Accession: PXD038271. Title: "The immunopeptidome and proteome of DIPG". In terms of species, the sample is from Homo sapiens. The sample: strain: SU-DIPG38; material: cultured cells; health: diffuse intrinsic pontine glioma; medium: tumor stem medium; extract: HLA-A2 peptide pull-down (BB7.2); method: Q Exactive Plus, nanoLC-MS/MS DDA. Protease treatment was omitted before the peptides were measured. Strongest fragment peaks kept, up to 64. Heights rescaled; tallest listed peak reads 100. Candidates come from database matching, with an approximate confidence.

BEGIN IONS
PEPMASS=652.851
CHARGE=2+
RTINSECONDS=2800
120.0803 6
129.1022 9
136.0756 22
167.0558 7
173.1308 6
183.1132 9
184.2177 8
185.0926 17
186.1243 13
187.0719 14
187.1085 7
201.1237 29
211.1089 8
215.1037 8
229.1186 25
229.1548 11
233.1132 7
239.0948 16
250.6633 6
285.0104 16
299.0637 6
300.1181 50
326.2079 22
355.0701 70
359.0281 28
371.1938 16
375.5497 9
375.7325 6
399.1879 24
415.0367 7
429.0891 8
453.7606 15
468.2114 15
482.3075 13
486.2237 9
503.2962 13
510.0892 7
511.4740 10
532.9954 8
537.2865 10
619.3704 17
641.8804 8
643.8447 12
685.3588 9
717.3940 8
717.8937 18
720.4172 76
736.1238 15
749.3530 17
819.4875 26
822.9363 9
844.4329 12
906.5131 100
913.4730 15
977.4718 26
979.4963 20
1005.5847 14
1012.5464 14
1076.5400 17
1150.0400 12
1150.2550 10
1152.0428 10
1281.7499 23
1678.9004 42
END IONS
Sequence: [+42.0106]-AADVSVTHRPPL
Confidence in the match: confident, 99%
Could also be: none found
Elemental formula: C57H93N17O18
Share of listed intensity explained: 50%
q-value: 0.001
Protein match: Ribonucleoprotein PTB-binding 1 (RAVER1, Q8IY67)
Protein's organism: Homo sapiens
Observed mass: 1303.687 Da
Stretches of unproven order: A1-A2, P11-L12
Identified fragments: 183.1132 internal VT-H2O; 185.0926 b2; 187.0719 internal AD; 187.1085 internal VS; 201.1237 internal VT; 215.1037 internal DV; 229.1548 y2; 300.1181 b3; 326.2079 y3; 371.1938 a4; 399.1879 b4; 453.7606 y8++; 468.2114 b5-H2O; 482.3075 y4; 486.2237 b5; 503.2962 y9++; 619.3704 y5; 643.8447 p-H2O++; 720.4172 y6; 819.4875 y7; 906.5131 y8; 979.4963 b9; 1005.5847 y9; 1076.5400 b10